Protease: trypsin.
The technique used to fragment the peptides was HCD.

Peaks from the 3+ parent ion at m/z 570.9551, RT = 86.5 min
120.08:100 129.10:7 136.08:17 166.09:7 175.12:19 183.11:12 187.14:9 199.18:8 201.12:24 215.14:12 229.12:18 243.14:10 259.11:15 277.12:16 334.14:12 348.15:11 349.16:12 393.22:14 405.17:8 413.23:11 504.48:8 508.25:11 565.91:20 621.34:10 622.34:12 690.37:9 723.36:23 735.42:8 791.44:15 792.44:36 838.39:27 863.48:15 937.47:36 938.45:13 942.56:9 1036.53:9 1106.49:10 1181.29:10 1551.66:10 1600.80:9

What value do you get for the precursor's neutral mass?
Neutral mass: 1709.843 Da; formula: (m/z − 1.00728) × 3.

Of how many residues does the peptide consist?
The peptide has 14 residues.

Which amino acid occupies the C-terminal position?
Arginine (R)

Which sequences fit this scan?
LDIEGFVVDYFTHR (0.99)

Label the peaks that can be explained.
120.08 Imm-F, 136.08 Imm-Y, 175.12 y1, 201.12 a2, 215.14 int IE-CO, 229.12 b2, 243.14 int IE, 334.14 int EGF, 413.23 y3, 723.36 y5, 838.39 y6, 937.47 y7, 1036.53 y8

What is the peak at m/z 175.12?
The signal at m/z 175.12 corresponds to y1, namely the last residue (R), charge 1+.

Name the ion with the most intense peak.
For m/z 120.08, the assignment is Imm-F: the immonium ion of phenylalanine.

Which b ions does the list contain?
b2.

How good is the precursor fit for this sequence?
The mass error is +1.3 ppm, as the calculated m/z is 570.9544.